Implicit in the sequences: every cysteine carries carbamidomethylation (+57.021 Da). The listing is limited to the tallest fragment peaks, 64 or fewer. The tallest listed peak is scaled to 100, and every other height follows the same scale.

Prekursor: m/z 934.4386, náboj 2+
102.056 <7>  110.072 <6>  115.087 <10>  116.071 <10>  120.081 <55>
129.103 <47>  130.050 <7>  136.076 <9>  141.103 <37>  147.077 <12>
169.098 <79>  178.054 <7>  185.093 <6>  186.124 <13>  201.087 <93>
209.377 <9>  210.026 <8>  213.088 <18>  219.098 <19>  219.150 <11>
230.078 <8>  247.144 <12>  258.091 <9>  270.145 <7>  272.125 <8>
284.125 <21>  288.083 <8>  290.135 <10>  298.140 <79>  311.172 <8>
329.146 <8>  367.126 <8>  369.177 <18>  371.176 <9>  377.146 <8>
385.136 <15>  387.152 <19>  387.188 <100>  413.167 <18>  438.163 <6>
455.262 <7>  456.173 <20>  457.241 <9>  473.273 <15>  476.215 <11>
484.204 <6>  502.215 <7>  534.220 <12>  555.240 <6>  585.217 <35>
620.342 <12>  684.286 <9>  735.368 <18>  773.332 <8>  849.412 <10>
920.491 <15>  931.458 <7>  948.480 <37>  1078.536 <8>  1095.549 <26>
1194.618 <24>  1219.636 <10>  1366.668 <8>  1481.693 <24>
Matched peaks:
* 219.10 = y2 +EA
* 290.14 = y3 +A
* 387.19 = y4 +P
* 502.22 = y5 +D
* 773.33 = y8 +VGD
* 473.27 = b5
* 620.34 = b6 +F
* 735.37 = b7 +D
* 849.41 = b8 +N
* 948.48 = b9 +V
* 1095.55 = b10 +F
* 1194.62 = b11 +V
* 1366.67 = b13 +GD
* 1481.69 = b14 +D
* 201.09 = y2-H2O
* 272.13 = y3-H2O
* 369.18 = y4-H2O
* 484.20 = y5-H2O
* 455.26 = b5-H2O
* 931.46 = b9-NH3
* 920.49 = a9
* 141.10 = internal PA-CO
* 169.10 = internal PA
* 185.09 = internal DP-CO
* 213.09 = internal DP
* 219.15 = internal VF-CO
* 230.08 = internal DN
* 247.14 = internal VF
* 284.13 = internal DPA
* 288.08 = internal GDD
* 298.14 = internal PAE
* 329.15 = internal DNV
* 377.15 = internal FDN
* 385.14 = internal GDDP
* 387.15 = internal VGDD
* 413.17 = internal DPAE
* 476.22 = internal FDNV
* 102.06 = E immonium
* 120.08 = F immonium
Interpretation: KSGSIFDNVFVGDDPAEA [very high]
Calculated mass: 1866.8636 Da
Precursor error: -0.5 ppm
Measured neutral mass: 1866.863 Da
Residues the ladder does not order: K1-I5, G12-D13, E17-A18

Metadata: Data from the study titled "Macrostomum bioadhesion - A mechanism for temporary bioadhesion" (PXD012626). Sample source (organism): Macrostomum lignano. Experimental condition: strain: DV1; material: tail tissue; extract: deglycosylated. Protease: Lys-N. Spectra were recorded on Q Exactive using HCD fragmentation.